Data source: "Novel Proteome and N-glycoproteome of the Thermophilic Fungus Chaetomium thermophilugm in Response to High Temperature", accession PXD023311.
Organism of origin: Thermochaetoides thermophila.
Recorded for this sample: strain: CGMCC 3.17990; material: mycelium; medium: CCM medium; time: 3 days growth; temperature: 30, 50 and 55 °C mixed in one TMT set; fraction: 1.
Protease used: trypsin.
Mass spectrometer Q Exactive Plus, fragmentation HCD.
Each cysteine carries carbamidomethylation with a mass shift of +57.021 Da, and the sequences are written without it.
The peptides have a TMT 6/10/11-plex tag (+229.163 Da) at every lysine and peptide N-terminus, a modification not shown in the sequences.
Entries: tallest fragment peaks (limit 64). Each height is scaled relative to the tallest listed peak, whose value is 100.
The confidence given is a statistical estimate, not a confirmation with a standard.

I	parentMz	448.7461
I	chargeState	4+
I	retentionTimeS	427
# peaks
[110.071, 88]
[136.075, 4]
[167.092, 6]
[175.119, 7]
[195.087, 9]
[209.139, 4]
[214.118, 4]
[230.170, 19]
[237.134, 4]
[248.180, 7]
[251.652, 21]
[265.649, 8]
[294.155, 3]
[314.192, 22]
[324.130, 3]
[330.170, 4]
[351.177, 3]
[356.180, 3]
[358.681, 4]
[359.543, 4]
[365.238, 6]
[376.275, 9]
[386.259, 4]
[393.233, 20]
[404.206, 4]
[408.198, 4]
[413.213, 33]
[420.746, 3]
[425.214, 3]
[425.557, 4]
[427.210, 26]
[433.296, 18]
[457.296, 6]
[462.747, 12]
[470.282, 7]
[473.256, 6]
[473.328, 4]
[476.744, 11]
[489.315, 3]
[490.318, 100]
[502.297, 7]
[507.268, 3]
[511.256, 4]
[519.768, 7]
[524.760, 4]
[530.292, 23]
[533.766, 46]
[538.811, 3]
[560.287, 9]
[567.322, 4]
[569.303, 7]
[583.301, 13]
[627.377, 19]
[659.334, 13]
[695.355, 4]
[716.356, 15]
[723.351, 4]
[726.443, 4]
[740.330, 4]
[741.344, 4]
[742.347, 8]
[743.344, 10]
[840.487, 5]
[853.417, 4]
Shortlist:
#1 YHEGHVNVHGGK (confidence 0.99)
Mods: only the fixed ones
Chemical formula: C74[13C]8H124N22[15N]2O21
Monoisotopic mass: 1790.9582 Da
Precursor error: -1.6 ppm
Cleavages seen: 11 of 11
Organism: Chaetomium thermophilum
Precursor neutral mass: 1790.955 Da
Assigned peaks:
mz,ion
376.275,y1
433.296,y2
490.318,y3
627.377,y4
314.192,y4²⁺
726.443,y5
840.487,y6
420.746,y6²⁺
470.282,y7²⁺
538.811,y8²⁺
359.543,y8³⁺
567.322,y9²⁺
393.233,b1
530.292,b2
265.649,b2²⁺
659.334,b3
330.170,b3²⁺
716.356,b4
358.681,b4²⁺
853.417,b5
427.210,b5²⁺
476.744,b6²⁺
533.766,b7²⁺
356.180,b7³⁺
583.301,b8²⁺
524.760,b7-H2O²⁺
365.238,a1
502.297,a2
167.092,int. GH-CO
195.087,int. GH
209.139,int. HV-CO
214.118,int. VN
237.134,int. HV
294.155,int. GHV
324.130,int. HEG
351.177,int. HVN
408.198,int. GHVN
110.071,immonium H
136.075,immonium Y
230.170,tag ion